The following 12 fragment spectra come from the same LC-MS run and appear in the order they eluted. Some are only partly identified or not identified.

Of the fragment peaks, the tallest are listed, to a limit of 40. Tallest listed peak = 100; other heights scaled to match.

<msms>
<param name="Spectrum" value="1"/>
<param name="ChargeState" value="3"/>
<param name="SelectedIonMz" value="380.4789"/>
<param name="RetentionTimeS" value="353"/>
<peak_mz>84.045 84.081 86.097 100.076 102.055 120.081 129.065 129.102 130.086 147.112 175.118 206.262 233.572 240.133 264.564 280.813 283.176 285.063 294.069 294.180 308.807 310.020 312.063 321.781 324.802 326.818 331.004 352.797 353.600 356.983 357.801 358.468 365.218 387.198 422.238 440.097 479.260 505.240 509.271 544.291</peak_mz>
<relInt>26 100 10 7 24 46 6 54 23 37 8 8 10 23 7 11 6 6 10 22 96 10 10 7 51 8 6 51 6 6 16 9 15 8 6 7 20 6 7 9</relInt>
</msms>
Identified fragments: Imm-E-H2O at 84.05; Imm-K-NH3 at 84.08; Imm-E at 102.06; Imm-F at 120.08; y1-H2O at 129.10; y1-NH3 at 130.09; y1 at 147.11; b4-H2O^2+ at 285.06; b4^2+ at 294.07; y2 at 294.18; y3 at 365.22; b3 at 440.10
Plausible peptides:
* EKEM(ox)TSAFK with an iron(III) ion in place of three protons (+52.911 Da) (unlocalised): 90%
Precursor neutral mass: 1138.415 Da

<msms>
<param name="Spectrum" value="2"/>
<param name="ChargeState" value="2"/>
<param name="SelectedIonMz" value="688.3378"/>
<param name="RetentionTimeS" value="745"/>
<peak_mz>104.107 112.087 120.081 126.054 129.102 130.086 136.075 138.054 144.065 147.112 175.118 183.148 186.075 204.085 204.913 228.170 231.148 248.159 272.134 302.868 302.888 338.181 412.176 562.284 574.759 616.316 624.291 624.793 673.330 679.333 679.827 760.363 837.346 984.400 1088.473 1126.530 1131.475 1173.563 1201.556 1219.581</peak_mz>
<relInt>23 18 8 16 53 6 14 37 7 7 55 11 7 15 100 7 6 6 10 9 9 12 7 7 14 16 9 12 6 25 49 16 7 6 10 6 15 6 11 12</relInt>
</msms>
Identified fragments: Imm-R-NH3 at 112.09; Imm-F at 120.08; y1 at 175.12; b2 at 228.17; y2-NH3 at 272.13; y10^2+ at 574.76; y6 at 616.32; y11^2+ at 624.29; y11^2+ iso1 at 624.79; parent-H2O^2+ at 679.33; parent-NH3^2+ at 679.83; b6 at 760.36; y8-NH3 at 837.35; y10-NH3 at 1131.48; a11 at 1173.56; b11 at 1201.56
Plausible peptides:
* KVFFSEGAQANR plus a sodium ion in place of a proton (+21.982 Da), site not determined: 40%
* something unlisted: 60%
Precursor neutral mass: 1374.661 Da

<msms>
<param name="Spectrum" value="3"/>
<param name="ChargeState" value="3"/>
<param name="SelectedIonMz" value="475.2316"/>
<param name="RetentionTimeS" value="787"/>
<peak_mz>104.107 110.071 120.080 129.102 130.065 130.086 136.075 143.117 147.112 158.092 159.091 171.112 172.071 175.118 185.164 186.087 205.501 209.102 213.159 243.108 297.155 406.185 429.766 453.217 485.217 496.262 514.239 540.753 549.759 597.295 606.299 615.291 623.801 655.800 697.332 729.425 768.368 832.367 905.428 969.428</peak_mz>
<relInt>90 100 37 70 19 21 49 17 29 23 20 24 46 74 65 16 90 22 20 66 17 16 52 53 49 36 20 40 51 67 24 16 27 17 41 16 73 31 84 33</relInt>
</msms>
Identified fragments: Imm-H at 110.07; Imm-Y at 136.08; a2 at 143.12; y1-NH3 at 158.09; b2 at 171.11; y1 at 175.12; int. GNA at 243.11; y3 at 485.22; y11-CH4SO^2+ at 623.80; y11^2+ at 655.80; y5-CH4SO at 697.33; y6-CH4SO at 768.37; y6 at 832.37; y7-CH4SO at 905.43; y7 at 969.43
Plausible peptides:
* LGNAVHAM(diox)IM(ox)YR: 85%
* something unlisted: 15%
Chemical formula: C60H98N18O18S2 | Calculated mass: 1422.6748 Da | Error: -1.3 ppm | Precursor neutral mass: 1422.673 Da | Residues the ladder does not order: N3-V5, A7-I9, M10-Y11

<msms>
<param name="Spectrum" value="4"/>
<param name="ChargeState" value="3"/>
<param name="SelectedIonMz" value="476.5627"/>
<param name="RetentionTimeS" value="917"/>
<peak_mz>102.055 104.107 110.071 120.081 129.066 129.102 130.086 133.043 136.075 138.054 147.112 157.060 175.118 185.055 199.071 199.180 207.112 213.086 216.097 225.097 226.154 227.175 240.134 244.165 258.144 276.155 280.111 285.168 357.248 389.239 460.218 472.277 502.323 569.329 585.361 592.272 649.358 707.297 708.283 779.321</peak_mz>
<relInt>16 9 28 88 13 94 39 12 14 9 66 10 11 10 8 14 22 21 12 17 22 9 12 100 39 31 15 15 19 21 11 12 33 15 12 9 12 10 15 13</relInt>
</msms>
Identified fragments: Imm-E at 102.06; Imm-F at 120.08; y1-H2O at 129.10; y1-NH3 at 130.09; y1 at 147.11; y2-H2O at 258.14; y2 at 276.16; y3 at 389.24; b4-H2O at 460.22; y4 at 502.32; y5-CH4SO at 585.36; y5 at 649.36; b6 at 708.28; b7 at 779.32
Plausible peptides:
* KSFN(deam)DDAM(ox)LIEK: 50%
* something unlisted: 50%
Precursor neutral mass: 1426.666 Da

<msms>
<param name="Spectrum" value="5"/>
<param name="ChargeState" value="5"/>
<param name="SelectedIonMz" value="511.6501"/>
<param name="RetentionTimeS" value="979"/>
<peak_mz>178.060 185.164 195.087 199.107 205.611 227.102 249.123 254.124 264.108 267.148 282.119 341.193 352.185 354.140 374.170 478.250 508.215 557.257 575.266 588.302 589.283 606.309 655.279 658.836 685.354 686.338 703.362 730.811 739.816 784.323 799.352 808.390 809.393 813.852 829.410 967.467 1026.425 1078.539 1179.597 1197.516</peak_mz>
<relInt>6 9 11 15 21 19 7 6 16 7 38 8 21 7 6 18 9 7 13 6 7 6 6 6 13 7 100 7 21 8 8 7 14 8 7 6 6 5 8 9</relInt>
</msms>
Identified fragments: int. SGH-H2O at 264.11; int. SGH at 282.12; y2 at 341.19; y5^2+ at 352.19; int. HTD at 354.14; int. PEF at 374.17; y3 at 478.25; int. PQHH(cam) at 557.26; y4-H2O at 588.30; y4-NH3 at 589.28; y4 at 606.31; y5-NH3 at 686.34; y5 at 703.36; y14^2+ at 829.41; y16^2+ at 967.47; y8 at 1078.54; y9 at 1179.60
Plausible peptides:
* LSGHPEFEAGNVHTDFIPQHH(cam)K: 30%
* LSGHPEFEAGNVHTDFIPQHHK(cam): 5%
* something unlisted: 65%
Precursor neutral mass: 2553.214 Da

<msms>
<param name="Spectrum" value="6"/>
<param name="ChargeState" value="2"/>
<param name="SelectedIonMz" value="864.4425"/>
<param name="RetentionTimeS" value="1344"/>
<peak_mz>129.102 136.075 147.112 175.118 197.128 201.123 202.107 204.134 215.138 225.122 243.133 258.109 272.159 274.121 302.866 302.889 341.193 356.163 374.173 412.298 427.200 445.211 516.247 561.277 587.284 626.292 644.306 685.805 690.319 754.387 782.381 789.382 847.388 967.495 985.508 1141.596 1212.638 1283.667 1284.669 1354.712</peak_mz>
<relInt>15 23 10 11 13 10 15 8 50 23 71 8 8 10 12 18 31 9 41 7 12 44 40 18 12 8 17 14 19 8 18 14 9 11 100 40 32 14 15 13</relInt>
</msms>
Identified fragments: y1-H2O at 129.10; Imm-Y at 136.08; y1 at 147.11; int. VP at 197.13; y2 at 204.13; a2 at 215.14; b2-H2O at 225.12; b2 at 243.13; int. MAA at 274.12; y3 at 341.19; b3-H2O at 356.16; b3 at 374.17; b4-H2O at 427.20; b4 at 445.21; b5 at 516.25; y5 at 561.28; b6 at 587.28; b7-H2O at 626.29; b7 at 644.31; y6 at 690.32; b16-H2O^2+ at 782.38; y7 at 789.38; y9-H2O at 967.50; y9 at 985.51; y11 at 1141.60; y12 at 1212.64; y13 at 1283.67; y13 iso1 at 1284.67; y14 at 1354.71
Plausible peptides:
* (ac)-SIMAAAGVPVVEGYHGK: 90%
Chemical formula: C77H122N20O23S | Calculated mass: 1726.8712 Da | Error: -0.5 ppm | Precursor neutral mass: 1726.870 Da | Residues the ladder does not order: S1-I2, P9-V10, G13-Y14

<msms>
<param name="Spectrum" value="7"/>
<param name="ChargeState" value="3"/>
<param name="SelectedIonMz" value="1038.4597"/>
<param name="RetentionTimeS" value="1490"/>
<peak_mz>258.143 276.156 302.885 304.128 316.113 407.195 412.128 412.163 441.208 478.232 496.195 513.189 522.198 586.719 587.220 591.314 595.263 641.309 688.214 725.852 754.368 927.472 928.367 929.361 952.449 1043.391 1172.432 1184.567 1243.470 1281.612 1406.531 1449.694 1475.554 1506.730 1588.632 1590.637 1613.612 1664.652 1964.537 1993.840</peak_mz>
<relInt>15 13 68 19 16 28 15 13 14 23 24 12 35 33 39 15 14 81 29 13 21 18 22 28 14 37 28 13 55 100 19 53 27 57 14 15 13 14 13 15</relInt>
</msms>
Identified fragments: y2-H2O at 258.14; y2 at 276.16; int. ADE at 316.11; y3 at 407.20; int. PSQQ at 441.21; y4 at 478.23; b4 at 513.19; b10^2+ at 587.22; y5 at 591.31; y11^2+ at 641.31; y6 at 754.37; b8 at 929.36; y8-NH3 at 952.45; y10 at 1184.57; y11 at 1281.61; y13 at 1449.69; y14 at 1506.73; b14-NH3 at 1590.64; b15 at 1664.65
Plausible peptides:
* (carb)-NSMHVDMADEAYSIGPAPSQQSYLAMEK: 30%
* something unlisted: 70%
Precursor neutral mass: 3112.357 Da

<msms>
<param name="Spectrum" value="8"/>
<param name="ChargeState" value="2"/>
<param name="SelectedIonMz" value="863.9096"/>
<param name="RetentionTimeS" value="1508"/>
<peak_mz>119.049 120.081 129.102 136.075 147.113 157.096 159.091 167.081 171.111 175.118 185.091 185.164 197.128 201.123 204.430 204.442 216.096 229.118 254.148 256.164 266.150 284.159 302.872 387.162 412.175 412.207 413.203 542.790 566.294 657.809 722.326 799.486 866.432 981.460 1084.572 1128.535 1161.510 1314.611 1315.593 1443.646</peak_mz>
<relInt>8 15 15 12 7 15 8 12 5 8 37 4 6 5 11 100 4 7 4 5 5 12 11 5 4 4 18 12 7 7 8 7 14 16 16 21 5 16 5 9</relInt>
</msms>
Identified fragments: Imm-F at 120.08; y1-H2O at 129.10; y1 at 147.11; a2 at 157.10; Imm-W at 159.09; b2-H2O at 167.08; int. AV at 171.11; b2 at 185.09; int. VE-CO at 201.12; int. VE at 229.12; a3 at 256.16; b3-H2O at 266.15; b3 at 284.16; b4 at 413.20; y5 at 566.29; y11^2+ at 657.81; y12^2+ at 722.33; y8 at 866.43; y9 at 981.46; y10 at 1128.54; b10 at 1161.51; y11 at 1314.61; y12 at 1443.65
Plausible peptides:
* (ac)-AAVEWFDGKDFQGSK: 75%
* something unlisted: 25%
Precursor neutral mass: 1725.805 Da

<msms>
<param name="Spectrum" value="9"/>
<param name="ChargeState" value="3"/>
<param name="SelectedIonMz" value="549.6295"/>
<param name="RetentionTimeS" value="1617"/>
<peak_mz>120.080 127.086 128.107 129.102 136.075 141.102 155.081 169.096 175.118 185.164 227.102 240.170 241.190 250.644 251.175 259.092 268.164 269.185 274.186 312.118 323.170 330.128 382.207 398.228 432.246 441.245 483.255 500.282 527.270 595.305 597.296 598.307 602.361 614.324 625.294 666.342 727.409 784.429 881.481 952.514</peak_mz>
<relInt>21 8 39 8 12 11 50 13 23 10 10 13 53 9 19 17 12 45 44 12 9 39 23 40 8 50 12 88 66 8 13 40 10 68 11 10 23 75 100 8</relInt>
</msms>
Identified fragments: int. PG-CO at 127.09; a1 at 128.11; int. AP-CO at 141.10; int. PG at 155.08; int. AP at 169.10; y1 at 175.12; int. PE at 227.10; a2 at 241.19; y4^2+ at 250.64; b2-H2O at 251.18; int. EE at 259.09; int. PGI at 268.16; b2 at 269.19; y2 at 274.19; int. EEA-H2O at 312.12; int. PAPG at 323.17; int. EEA at 330.13; int. PGIN at 382.21; b3 at 398.23; y8^2+ at 441.25; y4-NH3 at 483.26; y4 at 500.28; b4 at 527.27; y5-NH3 at 597.30; b5 at 598.31; y5 at 614.32; y6 at 727.41; y7 at 784.43; y8 at 881.48; y9 at 952.51
Plausible peptides:
* (ac)-IIEEAPAPGINPEVR: 90%
Chemical formula: C73H119N19O24 | Calculated mass: 1645.8675 Da | Error: -0.5 ppm | Precursor neutral mass: 1645.867 Da | Residues the ladder does not order: I1-I2, P12-E13

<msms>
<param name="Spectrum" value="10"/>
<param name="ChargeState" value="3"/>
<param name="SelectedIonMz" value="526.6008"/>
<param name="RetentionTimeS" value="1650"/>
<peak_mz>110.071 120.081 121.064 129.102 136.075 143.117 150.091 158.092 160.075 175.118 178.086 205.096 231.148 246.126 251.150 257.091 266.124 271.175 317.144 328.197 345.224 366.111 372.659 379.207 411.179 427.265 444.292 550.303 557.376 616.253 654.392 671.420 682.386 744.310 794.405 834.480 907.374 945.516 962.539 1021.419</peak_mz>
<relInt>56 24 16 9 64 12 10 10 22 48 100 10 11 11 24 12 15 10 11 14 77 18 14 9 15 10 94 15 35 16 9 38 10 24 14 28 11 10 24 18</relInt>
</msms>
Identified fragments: Imm-H at 110.07; Imm-Y at 136.08; y1-NH3 at 158.09; y1 at 175.12; a1 at 178.09; int. LH at 251.15; int. HQ at 266.12; y2-NH3 at 271.18; y3-NH3 at 328.20; y3 at 345.22; b2 at 366.11; b5^2+ at 372.66; int. LHQ at 379.21; int. C(cam)LH at 411.18; y4-NH3 at 427.27; y4 at 444.29; y9^2+ at 550.30; y5 at 557.38; b4 at 616.25; y6-NH3 at 654.39; y6 at 671.42; b5 at 744.31; y7 at 834.48; b6 at 907.37; y8-NH3 at 945.52; y8 at 962.54; b7 at 1021.42
Plausible peptides:
* (ac)-YC(cam)LHQYNIVGLR: 90%
Chemical formula: C71H108N20O19S | Calculated mass: 1576.7820 Da | Error: -0.9 ppm | Precursor neutral mass: 1576.781 Da | Residues the ladder does not order: Y1-C2, G10-L11

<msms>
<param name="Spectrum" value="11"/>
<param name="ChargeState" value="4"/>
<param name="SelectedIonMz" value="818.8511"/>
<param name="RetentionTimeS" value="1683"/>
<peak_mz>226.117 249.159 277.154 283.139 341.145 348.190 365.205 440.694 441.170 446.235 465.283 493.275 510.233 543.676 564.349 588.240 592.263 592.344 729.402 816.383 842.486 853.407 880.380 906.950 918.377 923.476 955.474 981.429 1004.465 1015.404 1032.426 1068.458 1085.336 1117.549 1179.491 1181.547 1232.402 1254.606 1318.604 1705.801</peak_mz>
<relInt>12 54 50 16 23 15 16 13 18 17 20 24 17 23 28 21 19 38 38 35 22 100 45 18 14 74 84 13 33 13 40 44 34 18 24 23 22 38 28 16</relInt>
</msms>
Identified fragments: int. PGA at 226.12; a2 at 249.16; b2 at 277.15; int. PGAG at 283.14; b3 at 348.19; y8^2+ at 440.69; y4-CH4SO at 446.24; int. PGAGPL at 493.28; y4 at 510.23; b5 at 592.26; y8-CH4SO at 816.38; y8 at 880.38; y18^2+ at 906.95; y19-CH4SO^2+ at 923.48; y19^2+ at 955.47; y9 at 981.43; y10-CH4SO at 1004.47; y10 at 1068.46; b9 at 1085.34; y11-CH4SO at 1117.55; y11 at 1181.55; b10 at 1232.40; y12-CH4SO at 1254.61; y12 at 1318.60
Plausible peptides:
* IYAEDPDNNFMPGAGPLVHLSTPSADM(ox)STR with an iron(III) ion in place of three protons (+52.911 Da) (unlocalised): 40%
* something unlisted: 60%
Precursor neutral mass: 3271.375 Da

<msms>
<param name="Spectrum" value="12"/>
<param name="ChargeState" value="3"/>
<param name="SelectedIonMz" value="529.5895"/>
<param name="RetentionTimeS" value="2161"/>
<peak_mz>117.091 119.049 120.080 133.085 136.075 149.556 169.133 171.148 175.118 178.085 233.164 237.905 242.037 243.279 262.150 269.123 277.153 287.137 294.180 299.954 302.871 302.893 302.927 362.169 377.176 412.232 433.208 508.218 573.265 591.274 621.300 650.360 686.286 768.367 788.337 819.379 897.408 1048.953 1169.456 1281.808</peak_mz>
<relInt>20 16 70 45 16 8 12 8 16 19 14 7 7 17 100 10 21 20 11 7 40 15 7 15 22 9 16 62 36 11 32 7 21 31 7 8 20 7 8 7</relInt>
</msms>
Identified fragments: Imm-F at 120.08; Imm-Y at 136.08; y1 at 175.12; a1 at 178.09; y2 at 262.15; a2 at 277.15; b2-H2O at 287.14; b3 at 362.17; y3 at 377.18; b4 at 433.21; y4 at 508.22; b6-H2O at 573.27; b6 at 591.27; y5 at 621.30; y6 at 768.37; b8 at 819.38; y7 at 897.41
Plausible peptides:
* (ac)-YVGAGTVEFIMDSR: 90%
Chemical formula: C70H107N17O23S | Calculated mass: 1585.7446 Da | Error: +1.3 ppm | Precursor neutral mass: 1585.747 Da | Residues the ladder does not order: Y1-G3, G5-T6

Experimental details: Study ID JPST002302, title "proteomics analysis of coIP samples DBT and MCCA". This one is from Mus musculus. Co-immunoprecipitation proteomics from mouse hearts to examine interaction partners of BCKDH complex component DBT and of MCCA in wild type versus mitolnc-deficient mice. Specific antibody pull-downs are compared with IgG control pull-downs, with three biological replicates per group, each analysed as several runs. Sample conditions: treatment: anti-MCCA antibody pull-down. The digesting enzyme was trypsin. These are HCD spectra acquired on Q Exactive.